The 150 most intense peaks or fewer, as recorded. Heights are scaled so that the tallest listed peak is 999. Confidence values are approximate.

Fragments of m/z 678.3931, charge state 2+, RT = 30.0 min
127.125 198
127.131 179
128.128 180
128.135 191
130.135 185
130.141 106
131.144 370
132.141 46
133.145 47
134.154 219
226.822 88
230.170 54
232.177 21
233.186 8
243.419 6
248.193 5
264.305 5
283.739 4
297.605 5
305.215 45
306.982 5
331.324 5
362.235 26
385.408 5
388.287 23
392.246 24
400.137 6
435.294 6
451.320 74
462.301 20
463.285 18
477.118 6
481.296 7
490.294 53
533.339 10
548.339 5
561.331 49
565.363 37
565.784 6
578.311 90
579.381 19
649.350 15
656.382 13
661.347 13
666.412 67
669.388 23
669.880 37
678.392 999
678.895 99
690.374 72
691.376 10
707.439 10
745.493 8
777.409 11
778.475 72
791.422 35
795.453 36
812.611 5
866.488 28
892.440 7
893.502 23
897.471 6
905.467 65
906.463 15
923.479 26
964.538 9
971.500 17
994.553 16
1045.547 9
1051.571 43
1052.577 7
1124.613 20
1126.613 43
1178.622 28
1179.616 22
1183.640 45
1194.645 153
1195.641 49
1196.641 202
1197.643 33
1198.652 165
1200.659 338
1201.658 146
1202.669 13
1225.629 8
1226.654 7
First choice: (tmtpro)-GQAETNK(tmtpro)
Est. probability: 99%
PTMs: a TMTpro tag on the N-terminus and a TMTpro tag on K7 | Chemical formula: C45[13C]14H100N12[15N]4O19 | Intensity explained: 64% | Bond coverage: 6 of 6 | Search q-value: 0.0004 | Precursor neutral mass: 1354.772 Da | Stretches of unproven order: none
Marked peaks:
  451.320 y1
  565.363 y2
  666.412 y3
  795.453 y4
  866.488 y5
  994.553 y6
  362.235 b1
  490.294 b2
  561.331 b3
  690.374 b4
  791.422 b5
  905.467 b6
  548.339 y2-NH3
  462.301 a2
  533.339 a3
  669.388 p-H2O^2+
  669.880 p-NH3^2+
  678.392 p^2+
  305.215 intact tag
  127.125 reporter
  127.131 reporter
  128.128 reporter
  128.135 reporter
  130.135 reporter
  130.141 reporter
  131.144 reporter
  132.141 reporter
  133.145 reporter
  134.154 reporter
  678.895 p^2+ isotope
  691.376 b4 isotope
  906.463 b6 isotope

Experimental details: Proteolysis was carried out with trypsin. The measurements were made on Orbitrap Fusion Lumos.